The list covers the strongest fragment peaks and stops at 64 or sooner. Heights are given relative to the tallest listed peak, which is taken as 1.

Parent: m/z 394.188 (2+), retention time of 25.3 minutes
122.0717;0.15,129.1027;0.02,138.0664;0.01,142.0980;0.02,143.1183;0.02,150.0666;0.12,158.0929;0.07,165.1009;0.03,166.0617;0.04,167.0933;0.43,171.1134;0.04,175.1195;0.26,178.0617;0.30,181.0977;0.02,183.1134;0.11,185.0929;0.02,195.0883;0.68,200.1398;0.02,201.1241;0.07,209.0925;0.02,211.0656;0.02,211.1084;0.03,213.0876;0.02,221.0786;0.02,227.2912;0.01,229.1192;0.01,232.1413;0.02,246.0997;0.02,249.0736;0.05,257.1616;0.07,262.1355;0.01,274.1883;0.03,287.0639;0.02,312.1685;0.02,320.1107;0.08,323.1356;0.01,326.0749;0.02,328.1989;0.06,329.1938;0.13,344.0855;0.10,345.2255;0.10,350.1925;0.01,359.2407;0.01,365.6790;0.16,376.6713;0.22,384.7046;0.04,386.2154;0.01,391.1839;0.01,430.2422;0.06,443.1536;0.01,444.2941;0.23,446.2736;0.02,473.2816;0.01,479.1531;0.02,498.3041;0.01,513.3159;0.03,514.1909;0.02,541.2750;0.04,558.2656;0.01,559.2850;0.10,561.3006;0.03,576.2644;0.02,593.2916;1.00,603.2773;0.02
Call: GHC[+45.9877]VAVR 0.99
Calculated mass: 786.3629 Da
Explained intensity: 65%
Cleavages seen: 6 of 6
Residues whose order the peaks leave open: none
Marked peaks: 593.2916 (y5) | 195.0883 (b2) | 167.0933 (a2) | 175.1195 (y1) | 444.2941 (y4) | 365.6790 (y6++) | 344.0855 (b3) | 345.2255 (y3) | 320.1107 (internal C[+45.9877]VA) | 257.1616 (y2-NH3) | 158.0929 (y1-NH3) | 328.1989 (y3-NH3) | 249.0736 (internal C[+45.9877]V) | 171.1134 (internal VA) | 274.1883 (y2) | 221.0786 (internal C[+45.9877]V-CO) | 576.2644 (y5-NH3) | 287.0639 (internal HC[+45.9877]) | 143.1183 (internal VA-CO) | 514.1909 (b5) | 326.0749 (b3-H2O) | 443.1536 (b4)

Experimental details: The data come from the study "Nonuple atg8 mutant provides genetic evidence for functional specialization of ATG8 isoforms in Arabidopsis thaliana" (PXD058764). The sample was sourced from Arabidopsis thaliana. Sample details: strain: Col-0; material: seedlings, 7-day-old; extract: streptavidin pull-down of biotinylated proteins, on-bead trypsin digest. Digested with trypsin. Fragmentation: HCD; instrument: Orbitrap Exploris 480.